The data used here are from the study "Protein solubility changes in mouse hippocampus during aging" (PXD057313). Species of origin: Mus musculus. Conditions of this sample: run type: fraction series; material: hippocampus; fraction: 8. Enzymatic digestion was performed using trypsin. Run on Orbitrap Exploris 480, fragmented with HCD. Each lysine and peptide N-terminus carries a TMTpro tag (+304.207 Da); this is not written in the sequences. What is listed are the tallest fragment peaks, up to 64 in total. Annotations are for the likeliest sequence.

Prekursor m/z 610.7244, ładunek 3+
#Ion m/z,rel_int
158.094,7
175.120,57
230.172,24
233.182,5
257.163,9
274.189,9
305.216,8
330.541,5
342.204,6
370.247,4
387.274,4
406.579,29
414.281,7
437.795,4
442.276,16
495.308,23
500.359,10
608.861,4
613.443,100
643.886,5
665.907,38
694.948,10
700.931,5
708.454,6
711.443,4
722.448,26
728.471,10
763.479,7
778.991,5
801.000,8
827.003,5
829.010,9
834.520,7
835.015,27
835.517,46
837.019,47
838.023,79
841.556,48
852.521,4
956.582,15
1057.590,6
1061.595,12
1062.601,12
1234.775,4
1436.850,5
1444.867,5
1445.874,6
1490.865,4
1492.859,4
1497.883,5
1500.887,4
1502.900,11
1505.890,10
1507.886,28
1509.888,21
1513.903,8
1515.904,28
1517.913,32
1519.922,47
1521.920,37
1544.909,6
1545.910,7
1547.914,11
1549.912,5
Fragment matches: 175.120 (y1 +R); 274.189 (y2 +V); 387.274 (y3 +I); 500.359 (y4 +L); 613.443 (y5 +I); 728.471 (y6 +D); 841.556 (y7 +I); 956.582 (y8 +D); 694.948 (y9 2+ +K); 442.276 (b1 +H); 437.795 (b2 2+ +K); 495.308 (b3 2+ +D); 665.907 (b6 2+ +IDI); 722.448 (b7 2+ +L); 778.991 (b8 2+ +I); 158.094 (y1-NH3); 257.163 (y2-NH3); 370.247 (y3-NH3); 711.443 (y6-NH3); 414.281 (a1); 342.204 (IDI internal); 305.216 (intact tag)
Candidate: HKDIDILIVR (99%)
PTMs: only the fixed ones
Chemical formula: C71[13C]14H146N18[15N]4O21
Calculated mass: 1829.1384 Da
Intensity explained: 40%
Bond coverage: 9 of 9
Species: Mus musculus
Neutral mass: 1829.151 Da
Stretches of unproven order: none